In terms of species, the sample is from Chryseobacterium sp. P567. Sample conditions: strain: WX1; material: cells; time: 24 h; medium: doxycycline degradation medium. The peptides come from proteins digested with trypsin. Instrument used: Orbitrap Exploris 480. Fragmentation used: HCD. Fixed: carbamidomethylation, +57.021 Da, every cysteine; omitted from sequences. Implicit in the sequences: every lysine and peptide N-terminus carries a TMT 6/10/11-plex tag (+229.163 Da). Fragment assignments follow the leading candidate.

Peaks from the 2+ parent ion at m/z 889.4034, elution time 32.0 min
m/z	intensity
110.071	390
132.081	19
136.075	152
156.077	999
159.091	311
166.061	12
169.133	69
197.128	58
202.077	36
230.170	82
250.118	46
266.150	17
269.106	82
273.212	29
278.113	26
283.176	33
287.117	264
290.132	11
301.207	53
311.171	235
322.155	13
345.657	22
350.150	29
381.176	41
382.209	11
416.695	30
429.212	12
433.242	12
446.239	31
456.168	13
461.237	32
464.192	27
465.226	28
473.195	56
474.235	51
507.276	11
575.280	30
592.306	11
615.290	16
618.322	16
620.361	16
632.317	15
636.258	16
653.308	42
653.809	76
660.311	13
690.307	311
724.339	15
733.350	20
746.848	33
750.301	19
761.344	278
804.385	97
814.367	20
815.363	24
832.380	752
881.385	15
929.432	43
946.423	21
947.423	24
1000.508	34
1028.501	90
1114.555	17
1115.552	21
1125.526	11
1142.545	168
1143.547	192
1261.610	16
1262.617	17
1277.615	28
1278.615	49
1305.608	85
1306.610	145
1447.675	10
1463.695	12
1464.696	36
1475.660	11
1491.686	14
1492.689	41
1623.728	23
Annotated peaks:
110.071  immonium H
136.075  immonium Y
156.077  y1
159.091  immonium W
169.133  internal PV-28
197.128  internal PV
230.170  whole tag
250.118  internal NY-28
269.106  y2-18
273.212  a1
278.113  internal NY
287.117  y2
301.207  b1
311.171  internal PVN
322.155  internal YW-28
350.150  internal YW
382.209  internal APVN
433.242  a2
461.237  b2
464.192  internal NYW
473.195  y3
474.235  internal PVNY
575.280  b3
636.258  y4
660.311  internal PVNYW
690.307  b4
733.350  a5
750.301  y5
761.344  b5
804.385  a6
814.367  b6-18
832.380  b6
929.432  b7
946.423  y7
947.423  y7 M+1
1000.508  a8
1028.501  b8
1114.555  a9
1115.552  a9 M+1
1125.526  b9-17
1142.545  b9
1143.547  b9 M+1
1277.615  a10
1305.608  b10
1463.695  a11
1491.686  b11
Candidate: ACNDAAPVNYWMH
ID confidence: 0.99
Modified residues: only the fixed ones | Chemical formula: C75[13C]4H113N20[15N]O22S2 | Calculated monoisotopic mass: 1776.7915 Da | Bond coverage: 12 of 12 | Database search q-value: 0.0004 | Measured neutral mass: 1776.792 Da | Cleavage: one end was not made by the enzyme | Order not fixed by the main ion series: none